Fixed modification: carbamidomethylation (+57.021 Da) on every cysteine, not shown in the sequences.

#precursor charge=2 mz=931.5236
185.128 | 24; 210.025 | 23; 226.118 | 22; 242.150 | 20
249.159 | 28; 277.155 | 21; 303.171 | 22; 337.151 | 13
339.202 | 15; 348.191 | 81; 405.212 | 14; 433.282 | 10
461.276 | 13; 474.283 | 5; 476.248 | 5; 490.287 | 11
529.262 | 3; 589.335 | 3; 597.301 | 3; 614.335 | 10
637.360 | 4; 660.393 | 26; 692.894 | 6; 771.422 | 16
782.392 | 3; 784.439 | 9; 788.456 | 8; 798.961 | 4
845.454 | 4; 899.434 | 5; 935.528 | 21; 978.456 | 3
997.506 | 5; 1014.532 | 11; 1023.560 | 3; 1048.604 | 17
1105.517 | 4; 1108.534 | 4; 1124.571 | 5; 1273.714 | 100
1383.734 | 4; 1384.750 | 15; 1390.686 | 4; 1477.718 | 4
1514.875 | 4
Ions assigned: 1273.714 = y11+, 348.191 = b3+, 249.159 = int. YL-CO, 660.393 = y6+, 185.128 = b2+, 226.118 = int. QP, 935.528 = y8+, 277.155 = int. YL, 242.150 = int. LQ, 1048.604 = y9+, 771.422 = y7-NH3+, 1384.750 = y12-NH3+, 339.202 = int. LQP, 405.212 = int. YLQ, 461.276 = b4+, 490.287 = y4+, 433.282 = a4+, 788.456 = y7+, 476.248 = int. AYLQ, 637.360 = y11++, 589.335 = b5+
Suggested sequence: LAYLQPQLFQGLTELK
Confidence in the match: 99%
Alternatives: nothing close
Mods: none
Calculated monoisotopic mass: 1861.0349 Da
Intensity explained: 74%
Bond coverage: 9 of 15
Residues whose order the peaks leave open: L1-A2, P6-Q7, G11-L12, T13-K16

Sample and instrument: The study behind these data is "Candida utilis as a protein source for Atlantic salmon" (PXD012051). Sample species: Salmo salar. Sample conditions: material: blood plasma. Enzyme: trypsin. Spectra were acquired on Q Exactive.